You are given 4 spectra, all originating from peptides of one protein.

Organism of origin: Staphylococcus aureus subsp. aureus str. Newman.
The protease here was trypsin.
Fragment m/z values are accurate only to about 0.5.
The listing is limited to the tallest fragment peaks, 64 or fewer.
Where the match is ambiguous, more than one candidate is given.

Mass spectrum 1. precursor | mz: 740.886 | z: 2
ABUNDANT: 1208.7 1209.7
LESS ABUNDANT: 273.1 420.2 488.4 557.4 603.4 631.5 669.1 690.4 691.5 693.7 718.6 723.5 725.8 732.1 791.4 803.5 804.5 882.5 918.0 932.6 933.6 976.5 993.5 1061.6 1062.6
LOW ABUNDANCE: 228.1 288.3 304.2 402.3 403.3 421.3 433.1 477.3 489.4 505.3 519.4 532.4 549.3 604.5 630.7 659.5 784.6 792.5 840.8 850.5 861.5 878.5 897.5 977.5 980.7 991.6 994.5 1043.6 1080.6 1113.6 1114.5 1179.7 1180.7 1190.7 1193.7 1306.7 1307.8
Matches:
1. [Carbamidomethyl]-SKFEELSDSLIR	high, 85%
Identified fragments: y2 +IR (288.3) | y4 +SL (488.4) | y5 +D (603.4) | y6 +S (690.4) | y7 +L (803.5) | y8 +E (932.6) | y9 +E (1061.6) | y10 +F (1208.7) | y11++ +K (669.1) | b2 +[Carbamidomethyl]-SK (273.1) | b3 +F (420.2) | b4 +E (549.3) | b6 +EL (791.4) | b7 +S (878.5) | b8 +D (993.5) | b9 +S (1080.6) | b10 +L (1193.7) | b11 +I (1306.7) | y9-H2O (1043.6) | y10-H2O (1190.7) | b4-NH3 (532.4) | b7-NH3 (861.5) | b8-NH3 (976.5) | a7 (850.5) | precursor-H2O++ (732.1) | b3 13C (421.3) | y4 13C (489.4) | y5 13C (604.5) | y6 13C (691.5) | b6 13C (792.5) | y7 13C (804.5) | y8 13C (933.6) | b8-NH3 13C (977.5) | b8 13C (994.5) | y9 13C (1062.6) | y10 13C (1209.7) | b11 13C (1307.8)

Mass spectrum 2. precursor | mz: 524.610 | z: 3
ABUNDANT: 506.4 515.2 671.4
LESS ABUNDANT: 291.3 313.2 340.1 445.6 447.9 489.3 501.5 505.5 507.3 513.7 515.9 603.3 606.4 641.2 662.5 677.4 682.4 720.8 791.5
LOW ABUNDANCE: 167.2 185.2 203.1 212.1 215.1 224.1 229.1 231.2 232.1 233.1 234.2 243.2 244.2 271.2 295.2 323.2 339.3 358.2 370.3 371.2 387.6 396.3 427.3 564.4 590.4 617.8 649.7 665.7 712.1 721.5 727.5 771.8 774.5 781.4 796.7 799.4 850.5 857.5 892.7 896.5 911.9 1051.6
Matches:
1. MVK[Label:13C(6)15N(2)]DAEVNAEADK[Label:13C(6)15N(2)]K[Label:13C(6)15N(2)]	very high, 99%
Identified fragments: y2 +K[Label:13C(6)15N(2)]K[Label:13C(6)15N(2)] (291.3) | y5 +EAD (606.4) | y6 +A (677.4) | y7 +N (791.5) | y7++ (396.3) | y8++ +V (445.6) | y11++ +DAE (603.3) | y12++ +K[Label:13C(6)15N(2)] (671.4) | y13++ +V (720.8) | b2 +MV (231.2) | b6 (682.4) | b7 +V (781.4) | b12++ (641.2) | y7-NH3 (774.5) | y9-H2O++ (501.5) | y12-H2O++ (662.5) | y13-H2O++ (712.1) | a2 (203.1) | y12+++ or b8++ (447.9)

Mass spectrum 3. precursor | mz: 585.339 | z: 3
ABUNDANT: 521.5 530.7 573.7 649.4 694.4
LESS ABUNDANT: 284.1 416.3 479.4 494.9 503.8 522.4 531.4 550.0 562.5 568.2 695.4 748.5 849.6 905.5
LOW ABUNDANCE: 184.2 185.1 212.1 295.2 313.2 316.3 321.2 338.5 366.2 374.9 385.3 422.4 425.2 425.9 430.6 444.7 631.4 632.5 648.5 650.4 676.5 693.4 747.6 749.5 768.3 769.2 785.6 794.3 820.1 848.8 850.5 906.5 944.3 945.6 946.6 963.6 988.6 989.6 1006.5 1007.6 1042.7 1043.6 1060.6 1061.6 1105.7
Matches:
1. R[Label:13C(6)15N(4)]QAITNPNTVQSIK[Label:13C(6)15N(2)]R[Label:13C(6)15N(4)]	very high, 99%
Identified fragments: y2 +K[Label:13C(6)15N(2)]R[Label:13C(6)15N(4)] (321.2) | y4 +SI (521.5) | y5 +Q (649.4) | y6 +V (748.5) | y7 +T (849.6) | y7+++ (284.1) | y8 +N (963.6) | y9 +P (1060.6) | y9++ (530.7) | b2 +R[Label:13C(6)15N(4)]Q (295.2) | b3 +A (366.2) | b4 +I (479.4) | b6 +TN (694.4) | b8 +PN (905.5) | b9 +T (1006.5) | b9++ (503.8) | b10 +V (1105.7) | y5-H2O (631.4) | y8-H2O (945.6) | y9-H2O (1042.7) | y9-NH3 (1043.6) | b9-H2O (988.6) | b9-H2O++ (494.9) | y3-H2O or y7-H2O++ (416.3) | y4 13C (522.4) | y5 13C (650.4) | b6 13C (695.4) | y6 13C (749.5) | y7 13C (850.5) | b8 13C (906.5) | b9-H2O 13C (989.6) | b9 13C (1007.6)

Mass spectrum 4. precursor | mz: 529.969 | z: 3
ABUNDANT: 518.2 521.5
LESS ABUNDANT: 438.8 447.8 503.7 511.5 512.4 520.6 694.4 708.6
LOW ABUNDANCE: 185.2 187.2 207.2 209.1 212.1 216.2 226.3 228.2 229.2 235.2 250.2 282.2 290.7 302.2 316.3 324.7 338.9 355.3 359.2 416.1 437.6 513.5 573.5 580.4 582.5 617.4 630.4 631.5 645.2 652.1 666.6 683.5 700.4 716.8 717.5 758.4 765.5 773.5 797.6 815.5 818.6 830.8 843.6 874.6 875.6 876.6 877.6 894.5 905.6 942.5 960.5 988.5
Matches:
1. R[Label:13C(6)15N(4)]QAITNPNTVQSIK[Label:13C(6)15N(2)]	very high, 99%
Identified fragments: y3 +SIK[Label:13C(6)15N(2)] (355.3) | y5 +VQ (582.5) | y6 +T (683.5) | y7 +N (797.6) | y8 +P (894.5) | y8++ (447.8) | b5 (580.4) | b6 +N (694.4) | b8 +PN (905.6) | b9++ +T (503.7) | b11++ +VQ (617.4) | b13++ +SI (717.5) | y8-H2O++ (438.8) | b13-H2O++ (708.6)

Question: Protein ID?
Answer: Chaperone protein DnaK (dnaK, A6QHC3).

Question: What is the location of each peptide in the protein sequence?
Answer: RQAITNPNTVQSIK (55-68), RQAITNPNTVQSIKR (55-69), SKFEELSDSLIR (273-284), MVKDAEVNAEADKK (485-498).

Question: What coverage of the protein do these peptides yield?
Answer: Out of 610 residues, 41; that is 7%.